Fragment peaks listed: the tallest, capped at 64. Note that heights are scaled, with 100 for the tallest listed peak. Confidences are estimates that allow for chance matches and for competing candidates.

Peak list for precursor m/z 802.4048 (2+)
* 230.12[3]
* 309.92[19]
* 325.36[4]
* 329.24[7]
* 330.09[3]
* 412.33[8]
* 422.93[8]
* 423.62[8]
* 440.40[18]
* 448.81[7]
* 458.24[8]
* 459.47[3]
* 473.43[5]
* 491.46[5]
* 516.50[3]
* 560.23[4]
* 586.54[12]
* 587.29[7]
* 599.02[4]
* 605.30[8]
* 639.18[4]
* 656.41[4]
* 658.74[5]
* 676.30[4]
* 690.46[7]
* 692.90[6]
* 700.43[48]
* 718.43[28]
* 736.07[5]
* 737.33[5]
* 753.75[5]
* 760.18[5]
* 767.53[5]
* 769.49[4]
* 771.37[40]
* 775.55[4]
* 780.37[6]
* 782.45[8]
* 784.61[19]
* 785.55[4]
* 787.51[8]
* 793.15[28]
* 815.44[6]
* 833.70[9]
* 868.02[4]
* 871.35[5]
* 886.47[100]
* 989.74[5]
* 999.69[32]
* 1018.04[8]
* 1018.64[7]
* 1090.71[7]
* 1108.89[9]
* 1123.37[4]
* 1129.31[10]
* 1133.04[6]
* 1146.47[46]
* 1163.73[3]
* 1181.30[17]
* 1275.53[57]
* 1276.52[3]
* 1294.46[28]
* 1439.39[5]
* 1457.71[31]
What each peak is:
| m/z | ion |
|---|---|
| 309.92 | y2 |
| 586.54 | y4 |
| 771.37 | y6 |
| 886.47 | y7 |
| 999.69 | y8 |
| 1146.47 | y9 |
| 1275.53 | y10 |
| 230.12 | b3 |
| 329.24 | b4 |
| 458.24 | b5 |
| 605.30 | b6 |
| 718.43 | b7 |
| 1018.64 | b10 |
| 1181.30 | b11 |
| 1294.46 | b12 |
| 1457.71 | b13 |
| 440.40 | b5-18 |
| 700.43 | b7-18 |
| 815.44 | b8-18 |
| 690.46 | a7 |
| 793.15 | p-18^2 |
Peptide matches:
* ATGVEFLDGQYLYK - 99%
Modifications: none
Precursor mass error: +1.3 ppm
Share of listed intensity explained: 69%
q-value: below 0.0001

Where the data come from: The sample was taken from Verticillium longisporum. The sample: strain: Vl43; material: culture supernatant (exoproteome); medium: simulated xylem medium; time: 4 days in test medium after 4 days pre-culture. The digest was prepared with trypsin. Peptides were fragmented with CID and the spectra were recorded on LTQ Orbitrap Velos. Fragment m/z values are accurate only to about 0.5.